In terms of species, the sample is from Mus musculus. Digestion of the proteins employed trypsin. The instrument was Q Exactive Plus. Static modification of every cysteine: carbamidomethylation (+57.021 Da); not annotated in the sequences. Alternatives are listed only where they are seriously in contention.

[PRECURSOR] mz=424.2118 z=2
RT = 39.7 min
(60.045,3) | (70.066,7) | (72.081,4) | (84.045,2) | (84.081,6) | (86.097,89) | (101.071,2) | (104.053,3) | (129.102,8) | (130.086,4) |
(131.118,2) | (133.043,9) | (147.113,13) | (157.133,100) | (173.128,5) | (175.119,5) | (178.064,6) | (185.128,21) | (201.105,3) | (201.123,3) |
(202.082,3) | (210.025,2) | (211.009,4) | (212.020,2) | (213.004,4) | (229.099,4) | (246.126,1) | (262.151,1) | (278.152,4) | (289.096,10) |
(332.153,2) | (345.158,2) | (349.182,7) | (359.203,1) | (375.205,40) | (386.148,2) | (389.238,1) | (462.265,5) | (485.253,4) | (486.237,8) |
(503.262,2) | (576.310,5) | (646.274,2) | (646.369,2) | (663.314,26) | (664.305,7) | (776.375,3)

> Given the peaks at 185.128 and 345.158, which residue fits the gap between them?
The gap comes to 160.030. The residue that fits is cysteine (C) with carbamidomethylation, residue mass 160.031.

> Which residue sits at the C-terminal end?
Lysine, K.

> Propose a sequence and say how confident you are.
ALCQPMK
Confidence in the match: high, 99%

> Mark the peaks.
P immonium (70.066), Q-NH3 immonium (84.045), K-NH3 immonium (84.081), L/I immonium (86.097), Q immonium (101.071), M immonium (104.053), y1-H2O (129.102), y1-NH3 (130.086), C(cam) immonium (133.043), y1 (147.113), a2 (157.133), b2 (185.128), internal PM-CO (201.105), internal PM (229.099), y2 (278.152), internal CQ (289.096), y5²⁺ (332.153), b3 (345.158), y3 (375.205), internal CQP (386.148), y4-H2O (485.253), y4-NH3 (486.237), y4 (503.262), y5-NH3 (646.274), y6 (776.375)

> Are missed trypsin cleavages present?
No missed cleavages.

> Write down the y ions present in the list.
y1, y2, y3, y4, y5 and y6.

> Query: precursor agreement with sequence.
Calculated m/z: 424.2119; error: -0.2 ppm.